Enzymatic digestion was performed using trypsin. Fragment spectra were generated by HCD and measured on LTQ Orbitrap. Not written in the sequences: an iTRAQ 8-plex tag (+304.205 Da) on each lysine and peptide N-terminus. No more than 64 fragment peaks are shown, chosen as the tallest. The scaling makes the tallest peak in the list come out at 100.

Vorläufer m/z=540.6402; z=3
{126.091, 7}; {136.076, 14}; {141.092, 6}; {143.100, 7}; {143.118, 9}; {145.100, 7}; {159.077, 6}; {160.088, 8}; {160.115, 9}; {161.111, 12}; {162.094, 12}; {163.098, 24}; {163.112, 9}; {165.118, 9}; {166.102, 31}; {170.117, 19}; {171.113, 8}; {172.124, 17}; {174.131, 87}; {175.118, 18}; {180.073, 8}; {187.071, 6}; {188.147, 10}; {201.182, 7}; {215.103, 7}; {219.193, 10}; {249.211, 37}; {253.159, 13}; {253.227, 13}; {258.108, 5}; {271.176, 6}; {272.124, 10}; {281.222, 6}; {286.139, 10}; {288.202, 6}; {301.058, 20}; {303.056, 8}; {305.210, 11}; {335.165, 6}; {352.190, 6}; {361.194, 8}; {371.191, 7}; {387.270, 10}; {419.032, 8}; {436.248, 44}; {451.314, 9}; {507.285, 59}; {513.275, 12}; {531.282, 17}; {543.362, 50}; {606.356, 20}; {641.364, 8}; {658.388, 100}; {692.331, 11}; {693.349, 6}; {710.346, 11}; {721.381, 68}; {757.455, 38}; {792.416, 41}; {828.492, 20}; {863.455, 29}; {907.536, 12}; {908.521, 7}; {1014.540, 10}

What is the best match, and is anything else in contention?
MAVDAAVDGVVIR
Estimated confidence: near certain

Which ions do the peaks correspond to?
m/z 175.118: y1
m/z 288.202: y2
m/z 387.270: y3
m/z 543.362: y5
m/z 658.388: y6
m/z 757.455: y7
m/z 828.492: y8
m/z 1014.540: y10
m/z 436.248: b1
m/z 507.285: b2
m/z 606.356: b3
m/z 721.381: b4
m/z 792.416: b5
m/z 863.455: b6
m/z 271.176: y2-NH3
m/z 641.364: y6-NH3
m/z 143.118: AV-CO internal
m/z 159.077: DA-CO internal
m/z 171.113: AV internal
m/z 187.071: DA internal
m/z 215.103: VD internal
m/z 258.108: DAA internal
m/z 272.124: VDG internal
m/z 286.139: AVD internal
m/z 371.191: VDGV internal
m/z 305.210: intact tag

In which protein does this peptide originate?
Inter-alpha-trypsin inhibitor heavy chain H1 (ITIH1, Q0VCM5), residues 37 to 49.

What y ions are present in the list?
y1, y2, y3, y5, y6, y7, y8 and y10.